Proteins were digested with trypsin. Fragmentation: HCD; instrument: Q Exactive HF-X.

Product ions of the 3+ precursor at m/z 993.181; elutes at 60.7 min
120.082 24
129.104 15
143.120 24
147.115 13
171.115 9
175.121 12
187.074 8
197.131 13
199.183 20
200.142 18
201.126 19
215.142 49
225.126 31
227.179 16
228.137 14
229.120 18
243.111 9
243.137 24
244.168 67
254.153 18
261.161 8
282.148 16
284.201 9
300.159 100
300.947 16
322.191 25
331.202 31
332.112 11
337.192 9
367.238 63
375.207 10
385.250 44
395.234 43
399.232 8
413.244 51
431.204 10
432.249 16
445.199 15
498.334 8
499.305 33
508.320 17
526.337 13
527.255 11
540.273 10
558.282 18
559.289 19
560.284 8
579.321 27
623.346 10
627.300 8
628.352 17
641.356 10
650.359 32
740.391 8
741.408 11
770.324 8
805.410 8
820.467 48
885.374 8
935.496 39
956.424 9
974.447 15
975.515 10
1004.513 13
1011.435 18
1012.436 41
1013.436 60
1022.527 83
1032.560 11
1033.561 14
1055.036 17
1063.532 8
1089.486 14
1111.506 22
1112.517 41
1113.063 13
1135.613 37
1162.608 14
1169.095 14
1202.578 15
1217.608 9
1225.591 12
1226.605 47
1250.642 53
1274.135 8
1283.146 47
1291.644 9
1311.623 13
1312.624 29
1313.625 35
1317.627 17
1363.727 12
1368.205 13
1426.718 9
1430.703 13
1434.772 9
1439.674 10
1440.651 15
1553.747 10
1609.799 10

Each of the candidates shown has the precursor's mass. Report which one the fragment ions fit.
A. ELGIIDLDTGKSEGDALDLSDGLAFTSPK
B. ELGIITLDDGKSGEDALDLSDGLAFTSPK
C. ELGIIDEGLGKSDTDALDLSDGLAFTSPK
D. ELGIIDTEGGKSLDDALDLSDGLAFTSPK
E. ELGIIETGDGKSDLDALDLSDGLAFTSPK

Pick A, ELGIIDLDTGKSEGDALDLSDGLAFTSPK.

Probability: 99%
Matched peaks: 300.159 b3 | 1022.527 y10 | 244.168 y2 | 1250.642 y12 | 413.244 b4 | 215.142 a2 | 820.467 y8 | 1283.146 y25++ | 1226.605 y24++ | 385.250 a4 | 395.234 b4-H2O | 935.496 y9 | 1135.613 y11 | 650.359 y6 | 331.202 y3 | 225.126 b2-H2O | 579.321 y5 | 243.137 b2 | 143.120 internal LG-CO | 120.082 Imm-F | 199.183 internal II-CO | 201.126 internal LS | 229.120 internal ID | 508.320 b5-H2O | 1055.036 y21++ | 432.249 y4 | 282.148 b3-H2O | 227.179 internal II | 129.104 y1-H2O | 445.199 internal DLDT | 1169.095 y23++ | 1368.205 y27++ | 1004.513 y20++ | 147.115 y1 | 1363.727 y13 | 641.356 b6 | 623.346 b6-H2O | 1217.608 y24-H2O++ | 1434.772 y14 | 171.115 internal LG | 284.201 internal LGI | 399.232 internal GIID | 187.074 internal EG | 1274.135 y25-H2O++